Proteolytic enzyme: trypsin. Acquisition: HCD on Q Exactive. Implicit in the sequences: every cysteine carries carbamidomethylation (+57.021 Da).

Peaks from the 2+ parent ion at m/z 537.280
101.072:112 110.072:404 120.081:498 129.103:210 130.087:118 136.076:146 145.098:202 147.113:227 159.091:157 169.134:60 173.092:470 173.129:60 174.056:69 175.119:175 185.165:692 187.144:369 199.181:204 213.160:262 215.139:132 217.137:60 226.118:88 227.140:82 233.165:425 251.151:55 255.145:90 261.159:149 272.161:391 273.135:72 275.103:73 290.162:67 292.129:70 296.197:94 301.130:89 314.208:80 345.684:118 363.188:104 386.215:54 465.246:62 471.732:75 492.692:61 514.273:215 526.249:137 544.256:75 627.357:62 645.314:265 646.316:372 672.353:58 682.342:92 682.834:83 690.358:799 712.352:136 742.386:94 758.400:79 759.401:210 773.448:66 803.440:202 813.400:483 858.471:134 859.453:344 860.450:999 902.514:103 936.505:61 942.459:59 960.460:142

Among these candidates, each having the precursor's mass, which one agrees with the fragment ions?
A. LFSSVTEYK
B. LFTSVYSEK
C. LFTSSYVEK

LFTSVYSEK, labeled B. b and y ions that find a matching peak: 4 for A, 7 for B and 5 for C.

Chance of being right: 99%
Annotated peaks: F immonium (120.081); y1-H2O (129.103); y1-NH3 (130.087); Y immonium (136.076); y1 (147.113); a2 (233.165); b2 (261.159); y3 (363.188); y8-H2O++ (471.732); y4 (526.249); y6 (712.352); y7 (813.400); y8-H2O (942.459); y8 (960.460)